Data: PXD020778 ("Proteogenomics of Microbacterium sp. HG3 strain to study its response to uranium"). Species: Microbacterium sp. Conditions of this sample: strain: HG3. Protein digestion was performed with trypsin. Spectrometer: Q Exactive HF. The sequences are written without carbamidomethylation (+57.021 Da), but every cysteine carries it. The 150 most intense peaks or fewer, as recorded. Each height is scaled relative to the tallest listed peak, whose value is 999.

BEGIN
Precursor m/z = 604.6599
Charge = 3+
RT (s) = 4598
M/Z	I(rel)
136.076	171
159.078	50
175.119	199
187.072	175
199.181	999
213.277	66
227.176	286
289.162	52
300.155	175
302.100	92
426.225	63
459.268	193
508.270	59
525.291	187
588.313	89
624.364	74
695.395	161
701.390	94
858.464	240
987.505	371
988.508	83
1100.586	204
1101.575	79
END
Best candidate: LIADGELLEYAVVHNR (99%)
Precursor error: +0.1 ppm | Matched intensity: 87% | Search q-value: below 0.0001 | Precursor neutral mass: 1810.958 Da | Stretches of unproven order: A3-L7
Assigned peaks:
mz,ion
136.076,Y immonium
159.078,internal AD-CO
175.119,y1
187.072,internal AD
199.181,a2
227.176,b2
289.162,y2
300.155,internal IAD
302.100,internal DGE
426.225,y3
508.270,y4-NH3
525.291,y4
624.364,y5
695.395,y6
858.464,y7
987.505,y8
988.508,y8 13C
1100.586,y9